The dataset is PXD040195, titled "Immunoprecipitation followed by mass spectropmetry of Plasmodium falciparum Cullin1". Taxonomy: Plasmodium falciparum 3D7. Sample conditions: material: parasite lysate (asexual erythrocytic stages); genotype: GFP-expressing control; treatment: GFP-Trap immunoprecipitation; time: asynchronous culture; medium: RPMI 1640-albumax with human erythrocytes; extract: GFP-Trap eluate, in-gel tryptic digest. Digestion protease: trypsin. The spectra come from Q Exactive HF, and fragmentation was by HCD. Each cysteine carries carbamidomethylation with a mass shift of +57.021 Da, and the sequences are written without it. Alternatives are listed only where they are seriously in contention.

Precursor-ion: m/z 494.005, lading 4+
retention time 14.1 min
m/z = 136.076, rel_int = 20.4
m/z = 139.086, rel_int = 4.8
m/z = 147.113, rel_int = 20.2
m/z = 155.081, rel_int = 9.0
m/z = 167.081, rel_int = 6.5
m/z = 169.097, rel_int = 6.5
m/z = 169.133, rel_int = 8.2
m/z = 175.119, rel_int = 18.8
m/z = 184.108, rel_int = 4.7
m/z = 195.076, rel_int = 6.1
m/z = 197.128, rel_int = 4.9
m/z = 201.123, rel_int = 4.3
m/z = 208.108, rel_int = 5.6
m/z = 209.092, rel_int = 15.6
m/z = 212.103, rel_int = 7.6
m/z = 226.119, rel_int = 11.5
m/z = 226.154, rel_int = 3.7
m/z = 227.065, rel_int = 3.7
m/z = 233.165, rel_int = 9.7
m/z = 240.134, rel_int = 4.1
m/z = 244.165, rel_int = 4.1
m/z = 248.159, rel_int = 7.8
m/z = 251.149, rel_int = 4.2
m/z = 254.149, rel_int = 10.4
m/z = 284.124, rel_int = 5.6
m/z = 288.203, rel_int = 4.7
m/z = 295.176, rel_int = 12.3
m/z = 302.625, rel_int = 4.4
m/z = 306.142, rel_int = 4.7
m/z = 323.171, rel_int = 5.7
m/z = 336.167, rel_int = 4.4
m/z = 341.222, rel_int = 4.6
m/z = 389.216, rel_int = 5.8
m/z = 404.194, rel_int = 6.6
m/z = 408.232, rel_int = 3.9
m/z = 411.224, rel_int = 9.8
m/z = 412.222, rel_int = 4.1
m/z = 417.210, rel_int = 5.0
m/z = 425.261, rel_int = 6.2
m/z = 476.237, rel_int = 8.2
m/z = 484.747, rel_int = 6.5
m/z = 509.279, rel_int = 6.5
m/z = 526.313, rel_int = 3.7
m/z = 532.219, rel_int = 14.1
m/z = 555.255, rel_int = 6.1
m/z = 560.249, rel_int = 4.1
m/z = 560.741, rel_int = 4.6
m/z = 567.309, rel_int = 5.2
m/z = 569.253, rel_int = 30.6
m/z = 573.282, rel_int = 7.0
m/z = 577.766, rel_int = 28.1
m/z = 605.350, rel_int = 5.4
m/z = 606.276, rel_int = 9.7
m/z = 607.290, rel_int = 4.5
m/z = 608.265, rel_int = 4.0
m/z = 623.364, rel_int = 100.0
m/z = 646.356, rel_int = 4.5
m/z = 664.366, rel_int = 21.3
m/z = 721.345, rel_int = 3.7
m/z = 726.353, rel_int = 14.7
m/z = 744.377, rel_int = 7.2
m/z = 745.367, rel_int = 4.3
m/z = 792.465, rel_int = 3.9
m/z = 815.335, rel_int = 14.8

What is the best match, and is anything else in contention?
KNCEPGEKPNPVPTHLR
Confidence: 99%

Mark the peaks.
175.12 y1; 288.20 y2; 425.26 y3; 526.31 y4; 623.36 y5; 532.22 b4; 815.34 b7; 577.77 b10++; 408.23 y3-NH3; 509.28 y4-NH3; 605.35 y5-H2O; 664.37 y12-NH3++; 226.12 b2-NH3; 569.25 b10-NH3++; 155.08 int PG; 169.13 int PV-CO; 184.11 int PN-CO; 197.13 int PV; 212.10 int PN; 226.15 int KP; 251.15 int HL; 284.12 int EPG; 336.17 int PTH; 412.22 int PGEK

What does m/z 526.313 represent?
The peak at m/z 526.313 comes from y4, that is, the last 4 residues (THLR), charge 1+.

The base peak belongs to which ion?
m/z: 623.364 | Ion: y5 | Description: the last 5 residues (PTHLR), charge 1+

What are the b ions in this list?
b4, b7 and b10.

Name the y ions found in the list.
y1, y2, y3, y4 and y5.